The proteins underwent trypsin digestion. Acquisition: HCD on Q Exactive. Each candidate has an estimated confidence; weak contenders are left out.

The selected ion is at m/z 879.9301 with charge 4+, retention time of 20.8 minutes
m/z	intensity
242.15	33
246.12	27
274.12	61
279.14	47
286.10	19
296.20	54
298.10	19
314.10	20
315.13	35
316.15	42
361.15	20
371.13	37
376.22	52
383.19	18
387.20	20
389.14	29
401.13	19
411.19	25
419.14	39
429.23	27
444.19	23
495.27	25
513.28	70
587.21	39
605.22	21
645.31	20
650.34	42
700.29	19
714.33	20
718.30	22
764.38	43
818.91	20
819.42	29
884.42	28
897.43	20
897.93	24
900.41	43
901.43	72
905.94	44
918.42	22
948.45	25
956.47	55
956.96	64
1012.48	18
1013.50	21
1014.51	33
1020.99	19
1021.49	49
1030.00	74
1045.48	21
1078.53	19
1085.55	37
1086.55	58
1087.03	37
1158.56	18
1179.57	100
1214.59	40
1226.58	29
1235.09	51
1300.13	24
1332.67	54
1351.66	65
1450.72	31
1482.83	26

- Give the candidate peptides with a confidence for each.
  LTVDTDSWLQGEIFTC[+71.0371]SVVHEALHNHHTQK (prob. 0.90)

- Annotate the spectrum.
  {"internal LQ": 242.15, "internal SW-CO": 246.12, "internal SW": 274.12, "b3-H2O": 296.20, "internal QGE": 315.13, "internal TVD": 316.15, "internal C[+71.0371]SV": 361.15, "internal DSW-H2O": 371.13, "y3": 376.22, "internal SWL": 387.20, "internal DSW": 389.14, "internal DTDS": 419.14, "b4": 429.23, "y4-H2O": 495.27, "y4": 513.28, "b6": 645.31, "y5": 650.34, "b7-H2O": 714.33, "y6": 764.38, "y14^2+": 818.91, "y14^2+ 13C": 819.42, "y7-NH3": 884.42, "y15-NH3^2+": 897.43, "y15-NH3^2+ 13C": 897.93, "b8-H2O": 900.41, "y7": 901.43, "y15^2+": 905.94, "b8": 918.42, "y16^2+": 956.47, "b9-H2O": 1013.50, "y8": 1014.51, "y17-H2O^2+": 1020.99, "y17-NH3^2+": 1021.49, "y17^2+": 1030.00, "y9": 1085.55, "y18^2+": 1086.55, "y20^2+": 1179.57, "y10": 1214.59, "y21-NH3^2+": 1235.09, "y22^2+": 1300.13, "y11": 1351.66, "y12": 1450.72}

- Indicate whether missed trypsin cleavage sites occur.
  Zero missed sites.

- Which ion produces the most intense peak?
  m/z 1179.57 represents y20^2+, namely the last 20 residues (GEIFTCSVVHEALHNHHTQK), charge 2+.